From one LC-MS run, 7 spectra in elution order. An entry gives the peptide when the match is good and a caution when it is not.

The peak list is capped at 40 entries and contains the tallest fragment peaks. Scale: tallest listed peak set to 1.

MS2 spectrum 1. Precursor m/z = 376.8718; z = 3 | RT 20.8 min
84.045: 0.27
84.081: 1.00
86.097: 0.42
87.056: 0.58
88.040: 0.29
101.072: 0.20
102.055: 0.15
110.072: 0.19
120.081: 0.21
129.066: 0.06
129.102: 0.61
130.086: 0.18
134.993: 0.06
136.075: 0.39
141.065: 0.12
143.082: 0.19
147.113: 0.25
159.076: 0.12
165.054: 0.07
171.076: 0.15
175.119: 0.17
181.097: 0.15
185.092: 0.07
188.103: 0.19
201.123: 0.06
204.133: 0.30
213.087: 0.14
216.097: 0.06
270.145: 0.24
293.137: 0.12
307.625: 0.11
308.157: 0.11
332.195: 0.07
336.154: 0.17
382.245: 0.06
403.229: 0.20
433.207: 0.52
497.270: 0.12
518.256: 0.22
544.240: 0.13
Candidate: KLASNPDAQGK
Probability: 99%
Mods: none
Share of listed intensity explained: 56%
Peak annotations:
  147.11 y1
  204.13 y2
  332.20 y3
  403.23 y4
  518.26 y5
  308.16 y6 2+
  129.10 y1-H2O
  130.09 y1-NH3
  382.25 b4-H2O
  497.27 b5-NH3
  84.05 imm. Q-NH3
  84.08 imm. K-NH3
  86.10 imm. L/I
  87.06 imm. N
  88.04 imm. D
  101.07 imm. Q

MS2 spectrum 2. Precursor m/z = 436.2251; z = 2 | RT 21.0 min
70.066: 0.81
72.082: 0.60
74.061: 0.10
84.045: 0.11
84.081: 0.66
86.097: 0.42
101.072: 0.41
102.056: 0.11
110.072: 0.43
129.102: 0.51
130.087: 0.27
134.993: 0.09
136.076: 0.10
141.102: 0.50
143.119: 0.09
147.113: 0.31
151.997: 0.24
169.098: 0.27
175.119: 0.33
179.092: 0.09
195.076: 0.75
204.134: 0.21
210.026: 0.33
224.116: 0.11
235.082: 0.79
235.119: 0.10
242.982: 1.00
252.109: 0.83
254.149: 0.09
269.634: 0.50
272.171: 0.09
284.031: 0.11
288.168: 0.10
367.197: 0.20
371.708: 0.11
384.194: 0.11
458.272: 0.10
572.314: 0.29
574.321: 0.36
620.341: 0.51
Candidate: NHPGVYGK
Probability: 95%
Mods: none
Share of listed intensity explained: 49%
Peak annotations:
  147.11 y1
  204.13 y2
  367.20 y3
  620.34 y6
  252.11 b2
  129.10 y1-H2O
  130.09 y1-NH3
  235.08 b2-NH3
  224.12 a2
  254.15 int(PGV)
  70.07 imm. P
  72.08 imm. V
  84.08 imm. K-NH3
  110.07 imm. H
  136.08 imm. Y

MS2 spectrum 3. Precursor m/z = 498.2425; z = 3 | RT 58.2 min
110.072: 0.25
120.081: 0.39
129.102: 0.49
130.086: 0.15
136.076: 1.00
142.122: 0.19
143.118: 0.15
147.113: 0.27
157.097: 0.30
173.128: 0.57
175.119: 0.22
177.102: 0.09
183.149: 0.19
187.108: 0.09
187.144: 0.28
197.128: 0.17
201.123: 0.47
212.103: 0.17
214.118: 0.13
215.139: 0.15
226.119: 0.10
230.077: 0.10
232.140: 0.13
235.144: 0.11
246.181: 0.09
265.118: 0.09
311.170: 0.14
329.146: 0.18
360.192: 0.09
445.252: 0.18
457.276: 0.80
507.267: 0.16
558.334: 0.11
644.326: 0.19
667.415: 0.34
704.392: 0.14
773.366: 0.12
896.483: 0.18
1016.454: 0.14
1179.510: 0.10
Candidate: ITVYDQEHFQGR
Probability: 99%
Mods: none
Share of listed intensity explained: 36%
Peak annotations:
  175.12 y1
  232.14 y2
  507.27 y4
  644.33 y5
  773.37 y6
  1016.45 y8
  1179.51 y9
  215.14 b2
  197.13 b2-H2O
  187.14 a2
  110.07 imm. H
  120.08 imm. F
  136.08 imm. Y

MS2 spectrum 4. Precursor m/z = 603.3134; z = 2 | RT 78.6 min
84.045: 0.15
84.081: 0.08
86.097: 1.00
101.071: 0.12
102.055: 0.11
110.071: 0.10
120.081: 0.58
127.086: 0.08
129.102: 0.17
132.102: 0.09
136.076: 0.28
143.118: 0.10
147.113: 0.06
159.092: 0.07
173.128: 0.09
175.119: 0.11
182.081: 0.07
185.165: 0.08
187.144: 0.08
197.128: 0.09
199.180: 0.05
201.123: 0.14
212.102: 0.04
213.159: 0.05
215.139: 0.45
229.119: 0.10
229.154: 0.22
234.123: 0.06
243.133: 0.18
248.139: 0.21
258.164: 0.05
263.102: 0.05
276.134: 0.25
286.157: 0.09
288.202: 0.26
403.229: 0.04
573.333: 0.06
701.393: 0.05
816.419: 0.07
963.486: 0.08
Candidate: EIFDQAVDIR
Probability: 99%
Mods: none
Share of listed intensity explained: 59%
Peak annotations:
  175.12 y1
  288.20 y2
  403.23 y3
  573.33 y5
  701.39 y6
  816.42 y7
  963.49 y8
  243.13 b2
  102.06 a1
  215.14 a2
  201.12 int(DI-CO)
  229.12 int(DI)
  263.10 int(FD)
  84.05 imm. E-H2O
  86.10 imm. L/I
  101.07 imm. Q
  120.08 imm. F

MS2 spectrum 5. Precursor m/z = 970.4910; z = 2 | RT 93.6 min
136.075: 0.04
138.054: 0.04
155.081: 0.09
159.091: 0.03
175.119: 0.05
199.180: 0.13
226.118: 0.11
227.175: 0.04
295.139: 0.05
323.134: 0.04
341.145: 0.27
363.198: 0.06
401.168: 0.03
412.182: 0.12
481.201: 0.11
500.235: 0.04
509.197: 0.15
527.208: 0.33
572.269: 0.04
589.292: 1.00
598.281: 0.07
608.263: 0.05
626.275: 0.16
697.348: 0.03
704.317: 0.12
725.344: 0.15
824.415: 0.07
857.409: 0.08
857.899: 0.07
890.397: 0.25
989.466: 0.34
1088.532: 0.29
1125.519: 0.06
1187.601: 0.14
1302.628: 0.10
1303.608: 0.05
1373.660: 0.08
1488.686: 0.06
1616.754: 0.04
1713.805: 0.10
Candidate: IIPGADADVVVWDPESTR
Probability: 99%
Mods: none
Share of listed intensity explained: 77%
Peak annotations:
  175.12 y1
  363.20 y3
  589.29 y5
  704.32 y6
  890.40 y7
  989.47 y8
  1088.53 y9
  1187.60 y10
  1302.63 y11
  1373.66 y12
  1488.69 y13
  1616.75 y15
  1713.81 y16
  857.41 y16 2+
  227.18 b2
  572.27 y5-NH3
  199.18 a2
  155.08 int(PG)
  226.12 int(PGA)
  341.15 int(PGAD)
  401.17 int(DADV)
  412.18 int(PGADA)
  527.21 int(PGADAD)
  159.09 imm. W

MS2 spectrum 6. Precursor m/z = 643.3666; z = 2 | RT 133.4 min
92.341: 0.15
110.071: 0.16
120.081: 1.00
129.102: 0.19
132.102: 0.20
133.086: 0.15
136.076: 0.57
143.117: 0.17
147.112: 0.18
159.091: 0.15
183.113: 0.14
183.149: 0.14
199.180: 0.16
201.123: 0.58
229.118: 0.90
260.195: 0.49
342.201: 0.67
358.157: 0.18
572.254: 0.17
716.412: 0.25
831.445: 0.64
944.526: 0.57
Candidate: LDILDVLDEIK
Probability: 99%
Mods: none
Share of listed intensity explained: 60%
Peak annotations:
  147.11 y1
  260.20 y2
  716.41 y6
  831.45 y7
  944.53 y8
  229.12 b2
  342.20 b3
  129.10 y1-H2O
  201.12 a2
  358.16 int(LDE)

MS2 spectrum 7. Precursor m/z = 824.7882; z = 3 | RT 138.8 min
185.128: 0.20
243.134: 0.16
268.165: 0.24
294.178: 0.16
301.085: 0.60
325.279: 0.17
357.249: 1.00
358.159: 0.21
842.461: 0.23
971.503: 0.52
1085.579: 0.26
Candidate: IATVYSPTLSELIIEDIEQPLK
Probability: 60%
Peak annotations:
  357.25 y3
  842.46 y7
  971.50 y8
  185.13 b2
  1085.58 y19-NH3 2+
  268.17 b3-H2O
  243.13 int(EL)
  358.16 int(IED)

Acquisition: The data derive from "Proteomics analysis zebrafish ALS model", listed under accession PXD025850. Taxon: Danio rerio. Cleaved with trypsin. Instrument of acquisition: Q Exactive.